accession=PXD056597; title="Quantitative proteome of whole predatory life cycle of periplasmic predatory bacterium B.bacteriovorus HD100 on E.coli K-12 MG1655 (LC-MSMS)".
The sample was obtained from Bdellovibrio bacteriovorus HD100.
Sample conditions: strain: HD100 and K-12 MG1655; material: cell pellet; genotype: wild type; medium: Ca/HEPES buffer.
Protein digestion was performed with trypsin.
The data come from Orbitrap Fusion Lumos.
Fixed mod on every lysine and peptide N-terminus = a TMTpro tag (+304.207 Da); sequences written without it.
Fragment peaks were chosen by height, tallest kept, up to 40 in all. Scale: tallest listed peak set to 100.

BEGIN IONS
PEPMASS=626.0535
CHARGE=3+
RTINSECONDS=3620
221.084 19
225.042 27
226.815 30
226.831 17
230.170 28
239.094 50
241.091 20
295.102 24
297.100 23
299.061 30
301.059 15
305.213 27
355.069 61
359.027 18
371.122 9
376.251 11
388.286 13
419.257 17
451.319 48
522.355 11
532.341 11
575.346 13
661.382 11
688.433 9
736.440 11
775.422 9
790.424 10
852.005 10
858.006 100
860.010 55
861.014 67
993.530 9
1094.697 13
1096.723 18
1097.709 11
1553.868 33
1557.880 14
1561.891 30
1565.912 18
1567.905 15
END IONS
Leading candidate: NIENAFKK
Chance of being right: 90%
Formula: C67[13C]21H145N15[15N]6O22
Calculated monoisotopic mass: 1875.1400 Da
Explained intensity: 14%
Precursor neutral mass: 1875.139 Da
Matched peaks: 305.213 = whole tag | 419.257 = b1 | 451.319 = y1 | 532.341 = b2 | 661.382 = b3 | 775.422 = b4 | 993.530 = b6